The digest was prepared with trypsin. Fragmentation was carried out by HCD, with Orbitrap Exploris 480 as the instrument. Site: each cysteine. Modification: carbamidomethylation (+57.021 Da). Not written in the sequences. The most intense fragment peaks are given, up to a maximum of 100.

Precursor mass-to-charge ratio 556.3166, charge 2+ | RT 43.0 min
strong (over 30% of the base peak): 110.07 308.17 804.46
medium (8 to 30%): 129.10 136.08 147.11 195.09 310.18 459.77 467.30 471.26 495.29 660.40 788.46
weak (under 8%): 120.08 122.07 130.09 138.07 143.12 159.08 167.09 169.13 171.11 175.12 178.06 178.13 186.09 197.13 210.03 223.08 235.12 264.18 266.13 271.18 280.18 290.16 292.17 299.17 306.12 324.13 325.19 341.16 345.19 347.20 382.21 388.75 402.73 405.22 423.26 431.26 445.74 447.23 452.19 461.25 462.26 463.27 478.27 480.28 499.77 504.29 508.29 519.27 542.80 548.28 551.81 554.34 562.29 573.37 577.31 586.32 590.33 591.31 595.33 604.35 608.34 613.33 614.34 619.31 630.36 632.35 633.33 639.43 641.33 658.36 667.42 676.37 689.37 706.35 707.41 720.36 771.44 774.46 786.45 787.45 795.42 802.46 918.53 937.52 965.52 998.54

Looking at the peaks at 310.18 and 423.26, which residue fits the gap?
The two peaks differ by 113.08; this matches leucine or isoleucine (L/I), residue mass 113.08.

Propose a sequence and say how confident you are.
{"IGHPVQGLYK": "99%"}

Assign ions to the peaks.
110.07: imm H | 129.10: y1-H2O | 130.09: y1-NH3 | 136.08: imm Y | 143.12: a2 | 147.11: y1 | 167.09: GH-CO internal | 169.13: PV-CO internal | 171.11: b2 | 186.09: QG internal | 195.09: GH internal | 197.13: PV internal | 235.12: HP internal | 280.18: a3 | 290.16: b3-H2O | 292.17: y2-H2O | 299.17: QGL internal | 308.17: b3 | 310.18: y2 | 325.19: PVQ internal | 345.19: b7²⁺ | 382.21: PVQG internal | 402.73: y7²⁺ | 405.22: b4 | 423.26: y3 | 471.26: y8²⁺ | 480.28: y4 | 495.29: PVQGL internal | 499.77: y9²⁺ | 504.29: b5 | 591.31: y5-NH3 | 604.35: a6 | 608.34: y5 | 614.34: b6-H2O | 632.35: b6 | 658.36: PVQGLY internal | 689.37: b7 | 707.41: y6 | 774.46: a8 | 802.46: b8 | 804.46: y7 | 937.52: a9 | 965.52: b9 | 998.54: y9
Probable second peptide in the scan: DAHQSLLATR (2+, m/z 556.30): 175.12: y1 | 324.13: b3 | 347.20: y3 | 452.19: b4 | 573.37: y5 | 660.40: y6 | 788.46: y7